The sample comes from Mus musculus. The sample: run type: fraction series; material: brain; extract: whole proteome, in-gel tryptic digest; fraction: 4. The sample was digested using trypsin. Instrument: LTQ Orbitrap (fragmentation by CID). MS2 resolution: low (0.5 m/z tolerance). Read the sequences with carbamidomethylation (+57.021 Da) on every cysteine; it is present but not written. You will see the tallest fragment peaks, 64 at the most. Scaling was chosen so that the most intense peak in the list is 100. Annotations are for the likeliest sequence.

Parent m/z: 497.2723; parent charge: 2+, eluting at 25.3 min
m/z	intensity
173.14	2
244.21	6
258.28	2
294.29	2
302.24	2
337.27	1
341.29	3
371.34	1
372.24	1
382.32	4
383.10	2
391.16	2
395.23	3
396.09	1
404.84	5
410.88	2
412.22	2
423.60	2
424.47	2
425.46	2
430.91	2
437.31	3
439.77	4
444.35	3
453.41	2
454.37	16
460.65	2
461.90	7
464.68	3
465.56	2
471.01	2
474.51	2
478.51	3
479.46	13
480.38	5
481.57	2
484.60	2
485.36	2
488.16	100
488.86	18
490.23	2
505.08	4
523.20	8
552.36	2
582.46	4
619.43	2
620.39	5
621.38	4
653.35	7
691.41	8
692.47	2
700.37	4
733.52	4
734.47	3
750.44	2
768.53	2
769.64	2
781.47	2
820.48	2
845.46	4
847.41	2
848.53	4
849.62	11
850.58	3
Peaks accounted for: 653.35 [y6]; 341.29 [b4]; 454.37 [b5 +L]; 488.16 [precursor-H2O^2+]
Possible identities:
1. EGGPLAPQPK (moderate)
2. QGPEQPLPK (very low)
Observed mass: 992.530 Da